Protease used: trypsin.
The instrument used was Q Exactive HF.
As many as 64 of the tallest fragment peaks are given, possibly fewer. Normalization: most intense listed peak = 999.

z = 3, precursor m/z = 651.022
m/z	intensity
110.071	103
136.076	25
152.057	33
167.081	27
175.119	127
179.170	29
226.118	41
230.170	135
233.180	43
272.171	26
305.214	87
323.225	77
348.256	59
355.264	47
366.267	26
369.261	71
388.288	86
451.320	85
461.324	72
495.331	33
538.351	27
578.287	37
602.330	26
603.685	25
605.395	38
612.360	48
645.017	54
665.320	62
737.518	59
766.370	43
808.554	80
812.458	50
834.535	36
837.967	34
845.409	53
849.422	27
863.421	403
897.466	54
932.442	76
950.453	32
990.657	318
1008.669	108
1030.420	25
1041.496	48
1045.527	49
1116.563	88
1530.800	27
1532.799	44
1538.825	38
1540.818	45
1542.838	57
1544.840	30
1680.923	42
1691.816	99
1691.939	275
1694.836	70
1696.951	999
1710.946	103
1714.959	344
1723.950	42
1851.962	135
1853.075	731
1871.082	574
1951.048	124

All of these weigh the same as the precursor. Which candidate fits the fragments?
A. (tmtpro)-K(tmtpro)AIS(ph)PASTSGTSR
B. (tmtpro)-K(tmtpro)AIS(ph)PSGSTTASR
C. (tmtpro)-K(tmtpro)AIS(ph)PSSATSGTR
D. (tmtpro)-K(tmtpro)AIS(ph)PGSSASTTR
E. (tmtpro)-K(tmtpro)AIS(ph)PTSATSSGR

E
b and y ions matched in the spectrum: 8 for A, 8 for B, 8 for C, 8 for D and 10 for E.

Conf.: almost certain, 99%
Annotation: {"175.12": "y1", "305.21": "intact tag", "369.26": "b1^2", "461.32": "b3^2", "578.29": "y6", "645.02": "precursor-H2O^3", "665.32": "y7", "737.52": "b1", "766.37": "y8", "808.55": "b2", "845.41": "y9-H2O", "863.42": "y9", "932.44": "y10-H3PO4", "990.66": "b4-H3PO4", "1030.42": "y10", "1045.53": "y11-H3PO4", "1116.56": "y12-H3PO4", "1951.05": "precursor"}